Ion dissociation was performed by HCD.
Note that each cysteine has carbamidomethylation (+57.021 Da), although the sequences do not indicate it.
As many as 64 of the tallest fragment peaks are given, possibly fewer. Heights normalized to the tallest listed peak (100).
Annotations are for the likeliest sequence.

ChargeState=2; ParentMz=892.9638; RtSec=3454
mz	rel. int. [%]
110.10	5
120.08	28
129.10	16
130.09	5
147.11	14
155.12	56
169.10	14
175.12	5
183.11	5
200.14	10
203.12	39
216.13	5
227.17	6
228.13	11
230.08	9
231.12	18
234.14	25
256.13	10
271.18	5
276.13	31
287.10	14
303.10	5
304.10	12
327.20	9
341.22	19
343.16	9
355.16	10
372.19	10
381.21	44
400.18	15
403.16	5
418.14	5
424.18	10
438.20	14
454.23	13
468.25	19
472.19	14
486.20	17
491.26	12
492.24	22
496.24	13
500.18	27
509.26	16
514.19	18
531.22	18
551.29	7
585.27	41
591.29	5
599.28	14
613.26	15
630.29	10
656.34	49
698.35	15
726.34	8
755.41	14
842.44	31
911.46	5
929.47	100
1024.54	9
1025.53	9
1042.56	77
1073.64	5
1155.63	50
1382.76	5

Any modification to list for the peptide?
No, none.

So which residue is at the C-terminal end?
K, that is, lysine.

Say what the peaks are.
120.08  immonium F
129.10  y1-H2O
130.09  y1-NH3
147.11  y1
200.14  int NL-CO
203.12  a2
216.13  y2-H2O
227.17  int LL
228.13  int NL
230.08  int DN
231.12  b2
234.14  y2
276.13  int FQ
287.10  int GDN
304.10  int MGD
341.22  int NLL
343.16  int DNL
381.21  y3
400.18  int GDNL
403.16  b4
418.14  int MGDN
491.26  y4-H2O
492.24  y4-NH3
500.18  b5-NH3
509.26  y4
613.26  b6-NH3
630.29  b6
656.34  y5
726.34  b7-NH3
755.41  y6
842.44  y7
911.46  y8-H2O
929.47  y8
1024.54  y9-H2O
1025.53  y9-NH3
1042.56  y9
1155.63  y10
1382.76  y12

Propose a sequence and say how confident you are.
  VMGDNLLLSSVFQFSK, very strong, 99%

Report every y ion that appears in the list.
y1, y2, y3, y4, y5, y6, y7, y8, y9, y10 and y12.

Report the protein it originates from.
Centrosomal protein of 170 kDa (CEP170, Q5SW79), residues 1411 to 1426 (shared; other genes: 1).

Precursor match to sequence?
Calculation gives m/z 892.9662, hence an error of -2.7 ppm.